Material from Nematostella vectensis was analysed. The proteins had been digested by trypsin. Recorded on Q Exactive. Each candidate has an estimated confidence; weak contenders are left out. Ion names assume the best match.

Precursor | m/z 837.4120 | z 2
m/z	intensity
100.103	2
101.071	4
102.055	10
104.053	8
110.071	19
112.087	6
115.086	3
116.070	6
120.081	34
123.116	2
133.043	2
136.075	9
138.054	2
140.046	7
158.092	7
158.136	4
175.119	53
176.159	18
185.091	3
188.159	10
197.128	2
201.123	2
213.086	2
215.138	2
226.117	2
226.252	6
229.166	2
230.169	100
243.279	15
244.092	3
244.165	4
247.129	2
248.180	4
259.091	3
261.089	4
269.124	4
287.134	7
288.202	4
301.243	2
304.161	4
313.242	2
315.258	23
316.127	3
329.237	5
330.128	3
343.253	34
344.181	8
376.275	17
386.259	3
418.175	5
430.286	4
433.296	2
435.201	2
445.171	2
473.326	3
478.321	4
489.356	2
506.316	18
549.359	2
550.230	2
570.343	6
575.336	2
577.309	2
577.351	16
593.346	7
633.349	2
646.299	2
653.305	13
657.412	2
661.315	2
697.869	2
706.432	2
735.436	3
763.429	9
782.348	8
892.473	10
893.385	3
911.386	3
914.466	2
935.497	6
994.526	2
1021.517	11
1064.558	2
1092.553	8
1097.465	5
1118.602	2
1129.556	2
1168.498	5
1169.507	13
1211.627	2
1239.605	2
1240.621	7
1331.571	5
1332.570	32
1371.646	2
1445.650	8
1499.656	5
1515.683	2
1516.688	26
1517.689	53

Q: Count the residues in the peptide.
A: It has 11 residues.

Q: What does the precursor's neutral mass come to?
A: It comes to 1672.809 Da, via (m/z − 1.00728) × 2.

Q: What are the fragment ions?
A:
102.055 immonium E
104.053 immonium M
112.087 immonium R-NH3
120.081 immonium F
136.075 immonium Y
158.092 y1-NH3
175.119 y1
230.169 cleaved tag
287.134 y2-NH3
304.161 y2
315.258 a1
330.128 int. EEA
343.253 b1
418.175 y3-NH3
435.201 y3
445.171 int. WEE
478.321 a2
506.316 b2
549.359 a3
550.230 int. YAWE
577.351 b3
653.305 y5
735.436 a4
763.429 b4
782.348 y6
892.473 b5
893.385 y7-H2O
911.386 y7
1021.517 b6
1064.558 a7
1092.553 b7
1097.465 y8
1168.498 y9
1331.571 y10

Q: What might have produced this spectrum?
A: (+229.16)-LYAWEEAFMER
Certainty: high, 99%

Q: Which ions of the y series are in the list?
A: y1, y2, y3, y5, y6, y7, y8, y9 and y10.

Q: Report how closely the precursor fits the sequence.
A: By calculation the m/z is 837.4134, which means an error of -1.7 ppm.

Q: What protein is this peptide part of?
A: Multidrug resistance-associated protein 1-like (NEMVEDRAFT_v1g216377, A7SRM9), residues 407 to 417.

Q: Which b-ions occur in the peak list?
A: b1, b2, b3, b4, b5, b6 and b7.